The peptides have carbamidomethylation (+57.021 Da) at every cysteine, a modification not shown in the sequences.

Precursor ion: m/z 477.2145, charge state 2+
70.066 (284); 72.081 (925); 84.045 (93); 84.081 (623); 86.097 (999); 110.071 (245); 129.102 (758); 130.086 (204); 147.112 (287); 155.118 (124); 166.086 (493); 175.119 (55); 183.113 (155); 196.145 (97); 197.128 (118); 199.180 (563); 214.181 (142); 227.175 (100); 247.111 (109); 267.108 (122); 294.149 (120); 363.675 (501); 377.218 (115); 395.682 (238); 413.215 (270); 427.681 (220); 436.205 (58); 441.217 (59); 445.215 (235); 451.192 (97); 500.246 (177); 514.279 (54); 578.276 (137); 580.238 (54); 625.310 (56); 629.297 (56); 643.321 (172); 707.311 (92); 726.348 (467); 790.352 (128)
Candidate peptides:
#1 VM(+15.99)EHFM(+15.99)K - 0.99
Explained intensity: 50%; Source protein: Uncharacterized protein (DPMN_156142, A0A9D4FP92); Taxon: Dreissena polymorpha; Observed mass: 952.414 Da; Order not fixed by the main ion series: none
Marked peaks: 147.112 y1, 294.149 y2, 441.217 y3, 578.276 y4, 427.681 y6 2+, 247.111 b2, 129.102 y1-H2O, 130.086 y1-NH3, 377.218 y3-CH4SO, 514.279 y4-CH4SO, 643.321 y5-CH4SO, 790.352 y6-CH4SO, 395.682 y6-CH4SO 2+, 183.113 b2-CH4SO, 445.215 precursor-CH4SO 2+, 72.081 V immonium, 84.045 E-H2O immonium, 84.081 K-NH3 immonium, 110.071 H immonium

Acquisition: The sample was obtained from Dreissena polymorpha. Peptides were produced with trypsin as the protease. The experiment used Q Exactive as its mass spectrometer.